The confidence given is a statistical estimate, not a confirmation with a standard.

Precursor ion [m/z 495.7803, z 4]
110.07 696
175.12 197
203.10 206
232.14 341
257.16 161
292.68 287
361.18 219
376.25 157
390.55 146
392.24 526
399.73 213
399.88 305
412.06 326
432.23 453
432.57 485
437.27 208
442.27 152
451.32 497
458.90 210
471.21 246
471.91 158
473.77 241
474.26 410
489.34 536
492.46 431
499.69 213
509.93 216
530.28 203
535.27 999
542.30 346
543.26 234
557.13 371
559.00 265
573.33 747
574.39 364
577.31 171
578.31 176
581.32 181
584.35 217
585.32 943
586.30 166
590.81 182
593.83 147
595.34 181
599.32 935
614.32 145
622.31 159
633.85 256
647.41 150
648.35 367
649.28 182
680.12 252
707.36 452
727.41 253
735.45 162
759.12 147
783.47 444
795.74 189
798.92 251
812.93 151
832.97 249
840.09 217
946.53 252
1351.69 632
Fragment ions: y1 at 175.12, y2 at 232.14, y3 at 361.18, y4 at 474.26, y5 at 573.33, b4 at 783.47, b4²⁺ at 392.24, b5 at 946.53, b5²⁺ at 473.77, b6²⁺ at 542.30, b7²⁺ at 599.32, b7³⁺ at 399.88, b8³⁺ at 432.23, imm H at 110.07, b8³⁺ M+1 at 432.57
Peptide matches:
1) [TMTpro]-LEVHYHNPLVIEGR (secure, 99%)
Molecular formula: C84[13C]7H143N23[15N]2O24
Mass error: +0.4 ppm
Matched intensity: 33%
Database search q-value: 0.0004
Order not shown by the fragments: L1-H4

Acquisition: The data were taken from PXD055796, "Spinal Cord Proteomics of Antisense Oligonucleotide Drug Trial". The sample was prepared from Homo sapiens. Conditions of this sample: run type: fraction series; material: spinal cord tissue; extract: high-pH reversed-phase peptide fraction; fraction: 86. The digestion used trypsin. Mass spectrometer Orbitrap Astral, fragmentation HCD.